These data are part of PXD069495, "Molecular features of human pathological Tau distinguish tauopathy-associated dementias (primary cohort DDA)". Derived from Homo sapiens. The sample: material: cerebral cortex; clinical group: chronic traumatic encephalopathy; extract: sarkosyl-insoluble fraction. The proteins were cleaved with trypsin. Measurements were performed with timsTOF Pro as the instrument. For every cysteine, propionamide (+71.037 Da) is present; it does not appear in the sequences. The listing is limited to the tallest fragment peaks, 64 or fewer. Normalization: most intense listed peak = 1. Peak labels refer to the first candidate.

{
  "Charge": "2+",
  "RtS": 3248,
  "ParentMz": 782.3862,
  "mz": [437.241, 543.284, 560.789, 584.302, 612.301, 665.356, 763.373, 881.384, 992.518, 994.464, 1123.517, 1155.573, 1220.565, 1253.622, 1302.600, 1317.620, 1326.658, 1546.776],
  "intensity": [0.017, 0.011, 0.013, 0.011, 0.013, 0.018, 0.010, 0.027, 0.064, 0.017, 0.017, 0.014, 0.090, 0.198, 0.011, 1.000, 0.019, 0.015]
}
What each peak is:
y7	881.38
y8	994.46
y9	1123.52
y10	1220.57
y11	1317.62
y11-CH4SO	1253.62
internal-PPEI	437.24
internal-PPEIVE	665.36
Possible peptides:
1. VFPPEIVEQM(ox)GCK - 0.90
Calculated monoisotopic mass: 1562.7473 Da | Protein match: Vesicle-fusing ATPase (NSF, P46459)